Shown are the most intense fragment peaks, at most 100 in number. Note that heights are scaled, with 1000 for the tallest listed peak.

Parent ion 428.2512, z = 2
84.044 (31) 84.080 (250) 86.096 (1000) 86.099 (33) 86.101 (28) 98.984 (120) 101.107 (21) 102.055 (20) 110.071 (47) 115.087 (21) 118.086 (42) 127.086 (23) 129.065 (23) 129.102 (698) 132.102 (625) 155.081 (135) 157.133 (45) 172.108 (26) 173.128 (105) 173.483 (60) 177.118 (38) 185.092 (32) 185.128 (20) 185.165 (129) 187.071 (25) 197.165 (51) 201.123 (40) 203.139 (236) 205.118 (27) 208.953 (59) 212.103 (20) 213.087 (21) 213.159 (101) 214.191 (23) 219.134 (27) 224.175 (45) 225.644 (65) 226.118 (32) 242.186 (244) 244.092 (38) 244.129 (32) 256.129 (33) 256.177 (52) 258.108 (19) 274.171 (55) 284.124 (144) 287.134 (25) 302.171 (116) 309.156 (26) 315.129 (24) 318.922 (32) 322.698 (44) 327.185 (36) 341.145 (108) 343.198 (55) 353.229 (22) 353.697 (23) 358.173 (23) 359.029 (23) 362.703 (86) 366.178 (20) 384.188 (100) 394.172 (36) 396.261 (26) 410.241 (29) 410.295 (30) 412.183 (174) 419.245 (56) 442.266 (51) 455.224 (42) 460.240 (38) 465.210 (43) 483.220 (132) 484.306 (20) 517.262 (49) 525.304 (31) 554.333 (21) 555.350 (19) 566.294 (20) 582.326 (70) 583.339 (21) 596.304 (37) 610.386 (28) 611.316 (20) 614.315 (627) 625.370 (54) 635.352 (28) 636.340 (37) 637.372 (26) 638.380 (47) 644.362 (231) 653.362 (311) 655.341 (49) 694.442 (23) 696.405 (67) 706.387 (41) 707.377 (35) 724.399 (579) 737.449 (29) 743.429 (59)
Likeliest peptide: KLPGEGAAL
Confidence: almost certain
Theoretical neutral mass: 854.4862 Da | Mass error: +2.0 ppm | Cleavages seen: 7 of 8 | Source protein: Phosphoribosylformylglycinamidine synthase (PFAS, O15067) | Stretches of unproven order: K1-L2
Peaks accounted for: y1 (132.102); y2 (203.139); y5 (460.240); y6 (517.262); y7 (614.315); b2 (242.186); b4 (396.261); b5 (525.304); b6 (582.326); b7 (653.362); b7^2+ (327.185); b8 (724.399); b8^2+ (362.703); y2-H2O (185.128); y7-H2O (596.304); b2-H2O (224.175); b7-H2O (635.352); b7-NH3 (636.340); b8-H2O (706.387); b8-NH3 (707.377); b8-H2O^2+ (353.697); a1 (101.107); a2 (214.191); a6 (554.333); a7 (625.370); a8 (696.405); parent-H2O^2+ (419.245); internal-PG-CO (127.086); internal-GA (129.065); internal-PG (155.081); internal-GE (187.071); internal-GEG (244.092); internal-EGA (258.108); internal-PGE (284.124); internal-GEGA (315.129); internal-PGEG (341.145); internal-PGEGA (412.183); internal-PGEGAA (483.220); immonium E-H2O (84.044); immonium K-NH3 (84.080); immonium L/I (86.096); immonium E (102.055)
Another precursor seems to contribute: IVDKVPSV, charge 2, m/z 428.76; its peaks: y1 (118.086); y2 (205.118); b2 (213.159); y3 (302.171); b5 (555.350); y6 (644.362); y7 (743.429)

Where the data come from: Species of origin: Homo sapiens. The sample: run type: fraction series; strain: SK-N-MC expressing HLA-A*02:01; material: cells; health: Ewing sarcoma; treatment: interferon gamma; dose: 100 IU/mL; time: 24 h; extract: HLA class I peptides (bb7.2 immunoprecipitation); fraction: 5. The peptides were analyzed without enzymatic digestion. Fragmentation: HCD; instrument: Orbitrap Fusion.